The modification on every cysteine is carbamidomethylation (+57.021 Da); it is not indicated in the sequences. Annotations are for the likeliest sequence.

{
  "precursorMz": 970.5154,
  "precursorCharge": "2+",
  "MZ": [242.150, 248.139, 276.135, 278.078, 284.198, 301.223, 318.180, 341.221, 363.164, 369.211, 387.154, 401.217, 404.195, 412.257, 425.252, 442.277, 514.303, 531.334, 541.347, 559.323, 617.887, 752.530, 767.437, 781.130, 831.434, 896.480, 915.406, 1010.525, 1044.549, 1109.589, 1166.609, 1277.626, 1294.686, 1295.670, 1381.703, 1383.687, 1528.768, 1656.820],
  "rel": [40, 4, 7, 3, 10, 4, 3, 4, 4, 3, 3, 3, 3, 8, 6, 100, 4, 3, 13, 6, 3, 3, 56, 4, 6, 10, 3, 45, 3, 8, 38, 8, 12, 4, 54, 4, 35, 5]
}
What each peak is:
m/z 442.28: y_4
m/z 541.35: y_5
m/z 767.44: y_7
m/z 896.48: y_8
m/z 1010.53: y_9
m/z 1109.59: y_10
m/z 1166.61: y_11
m/z 1294.69: y_12
m/z 1381.70: y_13
m/z 1528.77: y_14
m/z 1656.82: y_15
m/z 284.20: b_3
m/z 412.26: b_4
m/z 559.32: b_5
m/z 831.43: b_8
m/z 1044.55: b_10
m/z 425.25: y_4-NH3
m/z 1277.63: y_12-NH3
m/z 242.15: IQ internal
m/z 248.14: QF-CO internal
m/z 276.14: QF internal
m/z 341.22: VIQ internal
m/z 363.16: QFS internal
Leading candidate: AVIQFSQGVNEPEVPGIR (99%)
Precursor error: -0.0 ppm | Intensity explained: 91% | Bond coverage: 11 of 17 | Stretches of unproven order: A1-I3, P12-E13, P15-R18

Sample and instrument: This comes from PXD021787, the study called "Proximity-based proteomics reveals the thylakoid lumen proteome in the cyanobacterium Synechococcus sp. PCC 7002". Species listed for the study: Synechococcus sp. and Picosynechococcus sp. PCC 7002. Experimental condition: strain: PCC 7002; material: cells; medium: A+ medium, 37 °C, continuous light; treatment: biotin-phenol 2.5 mM 30 min then H2O2 10 mM 1 min (APEX2 labelling); extract: streptavidin enrichment of biotinylated proteins, on-bead trypsin digest. Peptides were produced with trypsin as the protease. MS used: Q Exactive HF-X. Fragment m/z values are singly charged equivalents where a charge could be assigned, and as recorded otherwise.